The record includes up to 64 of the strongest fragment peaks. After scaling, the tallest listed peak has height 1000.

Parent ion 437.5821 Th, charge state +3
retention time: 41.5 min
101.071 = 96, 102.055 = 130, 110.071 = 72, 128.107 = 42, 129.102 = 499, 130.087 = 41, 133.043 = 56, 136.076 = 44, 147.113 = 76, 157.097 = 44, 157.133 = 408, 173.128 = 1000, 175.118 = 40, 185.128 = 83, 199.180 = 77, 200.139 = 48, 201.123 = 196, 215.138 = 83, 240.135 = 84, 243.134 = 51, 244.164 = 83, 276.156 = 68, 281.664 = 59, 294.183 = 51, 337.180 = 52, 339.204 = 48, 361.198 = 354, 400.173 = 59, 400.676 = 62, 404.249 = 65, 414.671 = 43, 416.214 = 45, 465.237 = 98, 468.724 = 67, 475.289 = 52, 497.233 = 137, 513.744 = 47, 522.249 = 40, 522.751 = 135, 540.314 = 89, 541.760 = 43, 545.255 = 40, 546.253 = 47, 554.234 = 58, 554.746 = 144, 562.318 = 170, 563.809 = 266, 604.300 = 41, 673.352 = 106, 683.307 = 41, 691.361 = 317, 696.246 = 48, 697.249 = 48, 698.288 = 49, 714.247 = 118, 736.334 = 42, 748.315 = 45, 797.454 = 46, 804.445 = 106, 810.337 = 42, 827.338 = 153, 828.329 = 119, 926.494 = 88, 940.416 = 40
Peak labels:
147.113	y1
244.164	y2
540.314	y5
797.454	y7
926.494	y8
563.809	y10++
185.128	b2
129.102	y1-H2O
130.087	y1-NH3
157.133	a2
101.071	imm(Q)
102.055	imm(E)
Suggested sequence: AISLEEKPAQPK
Confidence in the match: 0.99
Other candidates: none found
Elemental formula: C58H99N15O19
Monoisotopic mass: 1309.7242 Da
Bonds covered: 6 of 11
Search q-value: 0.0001
Neutral mass: 1309.724 Da
Probably mixed in: IEGHTEC(cam)LIESAKEK, 4+, precursor 436.72. Ions: b2 243.134, y2 276.156, y3 404.249, y4 475.289, y5 562.318, y6 691.361, y7 804.445, b7 827.338, b8 940.416

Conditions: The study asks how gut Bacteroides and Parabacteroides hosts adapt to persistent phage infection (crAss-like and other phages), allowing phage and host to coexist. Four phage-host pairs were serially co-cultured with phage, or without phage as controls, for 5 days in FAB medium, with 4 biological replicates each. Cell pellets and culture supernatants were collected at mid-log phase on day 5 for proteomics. Proteins were proteolysed with trypsin. Instrument used: Orbitrap Exploris 480. Fragmentation used: HCD.